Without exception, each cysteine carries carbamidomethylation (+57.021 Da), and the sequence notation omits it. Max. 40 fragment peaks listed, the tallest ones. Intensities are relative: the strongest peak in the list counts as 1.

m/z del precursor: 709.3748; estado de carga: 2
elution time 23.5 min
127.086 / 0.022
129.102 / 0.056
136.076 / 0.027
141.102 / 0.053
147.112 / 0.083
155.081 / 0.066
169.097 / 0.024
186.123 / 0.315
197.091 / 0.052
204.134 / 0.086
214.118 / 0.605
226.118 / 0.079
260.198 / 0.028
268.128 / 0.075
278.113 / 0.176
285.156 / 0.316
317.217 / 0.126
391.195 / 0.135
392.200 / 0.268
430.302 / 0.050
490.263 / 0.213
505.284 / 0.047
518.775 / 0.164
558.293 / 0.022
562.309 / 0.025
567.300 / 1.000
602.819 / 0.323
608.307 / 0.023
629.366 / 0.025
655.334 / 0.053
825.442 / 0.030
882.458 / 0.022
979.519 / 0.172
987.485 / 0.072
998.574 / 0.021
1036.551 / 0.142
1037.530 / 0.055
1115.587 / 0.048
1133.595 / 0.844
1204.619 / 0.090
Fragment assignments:
y1 +K	147.112
y2 +L	260.198
y5 +EEH	655.334
y7 +GL	825.442
y8 +G	882.458
y9 +P	979.519
y9 2+	490.263
y10 +G	1036.551
y10 2+	518.775
y11 +P	1133.595
y11 2+	567.300
y12 +A	1204.619
y12 2+	602.819
b2 +NV	214.118
b3 +A	285.156
y1-H2O	129.102
y11-H2O	1115.587
y11-H2O 2+	558.293
b2-NH3	197.091
b3-NH3	268.128
a2	186.123
internal-PG-CO	127.086
internal-AP-CO	141.102
internal-PG	155.081
internal-AP	169.097
internal-APG	226.118
Top hit: NVAPGPGGLEEHLK - confident, 99%
Mods: none
Taxon: Nezara viridula
Precursor neutral mass: 1416.735 Da
Residues whose order the peaks leave open: N1-V2, G8-L9, E10-H12

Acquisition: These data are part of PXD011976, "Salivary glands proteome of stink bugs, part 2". The specimen is from Nezara viridula. Experimental condition: material: salivary glands; sex and stage: mature female; extract: soluble protein extract, trypsin digest. Proteins were digested with trypsin. Mass spectrometer used: Q Exactive Plus.